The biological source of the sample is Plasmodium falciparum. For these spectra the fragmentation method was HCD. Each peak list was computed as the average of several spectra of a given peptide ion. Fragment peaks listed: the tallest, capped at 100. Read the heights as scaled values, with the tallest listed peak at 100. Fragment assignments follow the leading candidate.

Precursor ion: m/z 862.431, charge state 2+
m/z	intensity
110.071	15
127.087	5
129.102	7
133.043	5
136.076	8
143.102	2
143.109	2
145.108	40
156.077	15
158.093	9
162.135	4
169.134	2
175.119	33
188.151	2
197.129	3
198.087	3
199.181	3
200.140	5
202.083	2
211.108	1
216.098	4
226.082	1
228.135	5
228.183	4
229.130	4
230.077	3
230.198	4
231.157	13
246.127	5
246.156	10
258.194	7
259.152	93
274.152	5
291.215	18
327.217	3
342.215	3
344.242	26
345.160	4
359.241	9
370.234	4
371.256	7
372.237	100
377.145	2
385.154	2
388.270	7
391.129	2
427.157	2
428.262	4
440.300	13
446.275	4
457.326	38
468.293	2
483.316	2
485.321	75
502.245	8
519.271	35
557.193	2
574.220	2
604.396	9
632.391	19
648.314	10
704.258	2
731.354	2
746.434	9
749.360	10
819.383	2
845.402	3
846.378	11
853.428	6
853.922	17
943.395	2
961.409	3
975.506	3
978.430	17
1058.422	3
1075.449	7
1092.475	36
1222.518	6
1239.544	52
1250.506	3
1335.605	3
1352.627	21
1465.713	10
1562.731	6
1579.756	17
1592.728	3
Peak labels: immonium C(cam) 133.043 | cleaved tag 145.108 | y1-NH3 158.093 | y1 175.119 | internal NT-H2O 198.087 | internal ND-CO 202.083 | internal NT 216.098 | y2-NH3 229.130 | internal ND 230.077 | a1 231.157 | y2 246.156 | b1 259.152 | y3-NH3 342.215 | a2 344.242 | internal C[+57.0215]LA 345.160 | y3 359.241 | b2 372.237 | internal FND 377.145 | internal TEC[+57.0215] 391.129 | a3 457.326 | b3-NH3 468.293 | b3 485.321 | y4-NH3 502.245 | y4 519.271 | a4 604.396 | b4 632.391 | y5 648.314 | y6-H2O 731.354 | b5 746.434 | y6 749.360 | y7-H2O 845.402 | y7-NH3 846.378 | precursor-H2O²⁺ 853.428 | precursor-NH3²⁺ 853.922 | y8-NH3 961.409 | b7 975.506 | y8 978.430 | y9-NH3 1075.449 | y9 1092.475 | y10-NH3 1222.518 | y10 1239.544 | y11-NH3 1335.605 | y11 1352.627 | y12 1465.713
Possible peptides:
  [+144.1021]-NLLFNDNTEC[+57.0215]LAR: confident, 99%
Modifications: an iTRAQ 4-plex tag on the N-terminus and carbamidomethylation on C10
Intensity explained: 79%
Order not shown by the fragments: D6-N7